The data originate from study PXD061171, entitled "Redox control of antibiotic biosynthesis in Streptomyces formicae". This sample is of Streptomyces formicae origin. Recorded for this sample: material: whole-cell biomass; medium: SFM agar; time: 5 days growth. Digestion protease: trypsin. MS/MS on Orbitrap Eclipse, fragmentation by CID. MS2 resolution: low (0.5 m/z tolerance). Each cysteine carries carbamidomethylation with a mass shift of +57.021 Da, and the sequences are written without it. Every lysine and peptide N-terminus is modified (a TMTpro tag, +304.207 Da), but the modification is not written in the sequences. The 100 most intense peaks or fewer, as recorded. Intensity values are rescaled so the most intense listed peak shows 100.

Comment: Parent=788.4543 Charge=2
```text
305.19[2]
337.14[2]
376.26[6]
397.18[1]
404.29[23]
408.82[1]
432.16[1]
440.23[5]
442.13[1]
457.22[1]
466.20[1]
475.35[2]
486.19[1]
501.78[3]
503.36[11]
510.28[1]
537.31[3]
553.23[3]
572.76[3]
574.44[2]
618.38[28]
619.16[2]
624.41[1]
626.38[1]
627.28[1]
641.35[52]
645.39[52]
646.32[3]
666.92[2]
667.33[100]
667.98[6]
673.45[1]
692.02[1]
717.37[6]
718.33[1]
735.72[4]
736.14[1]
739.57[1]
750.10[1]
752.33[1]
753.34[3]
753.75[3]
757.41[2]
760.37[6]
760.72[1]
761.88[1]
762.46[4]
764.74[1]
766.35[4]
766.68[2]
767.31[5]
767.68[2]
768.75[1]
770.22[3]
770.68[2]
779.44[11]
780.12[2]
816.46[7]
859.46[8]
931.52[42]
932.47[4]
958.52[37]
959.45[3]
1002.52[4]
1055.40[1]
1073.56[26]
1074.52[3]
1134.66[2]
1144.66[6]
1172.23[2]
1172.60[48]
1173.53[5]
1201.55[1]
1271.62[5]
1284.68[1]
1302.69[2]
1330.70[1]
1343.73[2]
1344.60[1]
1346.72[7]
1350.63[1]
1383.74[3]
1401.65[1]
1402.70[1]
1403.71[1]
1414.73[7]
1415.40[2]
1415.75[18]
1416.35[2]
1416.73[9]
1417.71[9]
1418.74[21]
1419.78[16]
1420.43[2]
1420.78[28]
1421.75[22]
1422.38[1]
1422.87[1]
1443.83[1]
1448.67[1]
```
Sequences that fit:
1. VVDVVDAAAGTVR 99%
Mods: only the fixed ones
Chemical formula: C62[13C]7H119N17[15N]2O22
Monoisotopic mass: 1574.8953 Da
Intensity explained: 45%
Backbone bonds with an ion: 8 of 12
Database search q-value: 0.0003
Neutral mass: 1574.894 Da
Residues the ladder does not order: G10-R13
Peak assignments:
645.39 y7
1172.60 y12
931.52 b6
958.52 y10
618.38 b3
1073.56 y11
404.29 b1
779.44 precursor-H2O++
503.36 b2 or y5
859.46 y9
816.46 b5
717.37 b4
1144.66 b9
760.37 y8
376.26 a1
1173.53 y12 13C
932.47 b6 13C
1002.52 b7
537.31 y11++
646.32 y7 13C
959.45 y10 13C
1383.74 b12-H2O
1074.52 y11 13C
718.33 b4 13C